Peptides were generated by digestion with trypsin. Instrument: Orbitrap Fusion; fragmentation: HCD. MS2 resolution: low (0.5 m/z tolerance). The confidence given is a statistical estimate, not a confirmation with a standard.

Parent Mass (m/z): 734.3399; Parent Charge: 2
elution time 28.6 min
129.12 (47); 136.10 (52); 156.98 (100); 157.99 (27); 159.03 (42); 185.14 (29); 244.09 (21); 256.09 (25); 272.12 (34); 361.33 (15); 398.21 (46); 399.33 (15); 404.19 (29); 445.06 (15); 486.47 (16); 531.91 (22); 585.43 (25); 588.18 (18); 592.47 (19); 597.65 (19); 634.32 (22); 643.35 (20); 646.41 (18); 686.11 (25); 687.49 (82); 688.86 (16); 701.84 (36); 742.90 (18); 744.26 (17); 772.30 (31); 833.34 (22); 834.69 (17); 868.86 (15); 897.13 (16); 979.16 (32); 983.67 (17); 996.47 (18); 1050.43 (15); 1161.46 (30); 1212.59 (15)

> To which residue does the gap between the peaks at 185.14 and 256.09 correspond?
With a residue mass of 71.04, alanine (A) matches the gap of 70.95.

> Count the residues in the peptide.
It contains 14 residues.

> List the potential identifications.
SPAYNYESASPGPK (confidence 99%)

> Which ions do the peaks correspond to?
a2	156.98
immonium Y	136.10
y1-H2O	129.12
y4	398.21
y8	772.30
b2	185.14
b3	256.09
y2	244.09
y7	643.35
y11	1212.59
y4 isotope	399.33